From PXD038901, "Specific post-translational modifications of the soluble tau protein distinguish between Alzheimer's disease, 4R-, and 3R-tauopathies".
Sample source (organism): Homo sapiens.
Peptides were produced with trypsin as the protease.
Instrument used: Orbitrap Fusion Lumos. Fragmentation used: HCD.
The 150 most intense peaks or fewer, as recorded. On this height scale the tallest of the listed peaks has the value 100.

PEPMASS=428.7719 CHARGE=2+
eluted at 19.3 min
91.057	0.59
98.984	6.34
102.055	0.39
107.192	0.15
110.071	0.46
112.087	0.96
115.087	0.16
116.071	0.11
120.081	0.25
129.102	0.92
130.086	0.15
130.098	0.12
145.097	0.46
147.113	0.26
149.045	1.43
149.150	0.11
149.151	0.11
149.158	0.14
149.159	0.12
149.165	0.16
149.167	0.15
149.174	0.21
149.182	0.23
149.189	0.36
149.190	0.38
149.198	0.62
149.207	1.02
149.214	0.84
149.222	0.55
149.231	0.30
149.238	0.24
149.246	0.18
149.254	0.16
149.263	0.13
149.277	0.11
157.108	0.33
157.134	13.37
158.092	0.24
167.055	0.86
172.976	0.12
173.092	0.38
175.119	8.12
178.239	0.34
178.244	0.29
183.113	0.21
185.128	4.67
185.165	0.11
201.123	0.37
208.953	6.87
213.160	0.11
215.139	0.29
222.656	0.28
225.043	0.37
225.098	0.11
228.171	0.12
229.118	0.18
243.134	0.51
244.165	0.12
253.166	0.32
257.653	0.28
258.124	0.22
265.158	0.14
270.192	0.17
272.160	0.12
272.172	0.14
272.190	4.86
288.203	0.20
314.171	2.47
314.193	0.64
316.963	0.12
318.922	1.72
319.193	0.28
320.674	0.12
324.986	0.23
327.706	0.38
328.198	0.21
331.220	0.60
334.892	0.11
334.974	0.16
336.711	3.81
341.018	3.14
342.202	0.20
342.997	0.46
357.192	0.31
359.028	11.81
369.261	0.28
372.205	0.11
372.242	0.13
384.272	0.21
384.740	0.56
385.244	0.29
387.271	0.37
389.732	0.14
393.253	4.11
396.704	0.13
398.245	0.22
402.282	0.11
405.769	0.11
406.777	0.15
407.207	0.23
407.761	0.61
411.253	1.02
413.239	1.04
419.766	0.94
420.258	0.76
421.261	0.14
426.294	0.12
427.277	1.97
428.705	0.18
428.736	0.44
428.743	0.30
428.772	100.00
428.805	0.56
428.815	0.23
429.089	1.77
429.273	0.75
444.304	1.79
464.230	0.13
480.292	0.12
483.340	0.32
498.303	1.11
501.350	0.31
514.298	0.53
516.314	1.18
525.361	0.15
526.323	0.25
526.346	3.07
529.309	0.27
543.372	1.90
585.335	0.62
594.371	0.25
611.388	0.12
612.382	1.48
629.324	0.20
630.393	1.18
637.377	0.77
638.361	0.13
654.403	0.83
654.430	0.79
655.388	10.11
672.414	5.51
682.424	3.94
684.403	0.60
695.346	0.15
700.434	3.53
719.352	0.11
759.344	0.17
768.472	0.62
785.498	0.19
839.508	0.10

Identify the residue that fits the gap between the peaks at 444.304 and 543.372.
Gap of 99.068 observed, consistent with residue mass 99.068 for valine (V).

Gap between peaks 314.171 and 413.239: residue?
Gap 99.068: valine (V), residue mass 99.068.

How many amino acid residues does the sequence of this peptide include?
Number of residues: 7.

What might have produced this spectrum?
AIEVLRR
How sure: 85%
Next best: none

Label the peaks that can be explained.
102.055 -> imm. E | 112.087 -> imm. R-NH3 | 157.108 -> y1-H2O | 157.134 -> a2 | 158.092 -> y1-NH3 | 175.119 -> y1 | 185.128 -> b2 | 185.165 -> int. VL-CO | 201.123 -> int. EV-CO | 213.160 -> int. VL | 215.139 -> int. IE-CO | 229.118 -> int. EV | 243.134 -> int. IE | 270.192 -> int. LR | 272.190 -> y4^2 | 314.171 -> b3 | 314.193 -> y2-NH3 | 327.706 -> y5-H2O^2 | 328.198 -> y5-NH3^2 | 331.220 -> y2 | 336.711 -> y5^2 | 342.202 -> int. IEV | 369.261 -> int. VLR | 384.740 -> y6-NH3^2 | 385.244 -> a4 | 393.253 -> y6^2 | 413.239 -> b4 | 419.766 -> prec-H2O^2 | 420.258 -> prec-NH3^2 | 426.294 -> y3-H2O | 428.772 -> prec^2 | 444.304 -> y3 | 498.303 -> int. EVLR | 525.361 -> y4-H2O | 526.323 -> b5 | 526.346 -> y4-NH3 | 543.372 -> y4 | 654.403 -> y5-H2O | 654.430 -> a6 | 655.388 -> y5-NH3 | 672.414 -> y5 | 682.424 -> b6 | 768.472 -> y6-NH3 | 785.498 -> y6

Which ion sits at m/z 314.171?
It is b3 at m/z 314.171: the first 3 residues (AIE), charge 1+.

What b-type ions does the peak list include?
b2, b3, b4, b5 and b6.

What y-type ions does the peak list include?
y1, y2, y3, y4, y5 and y6.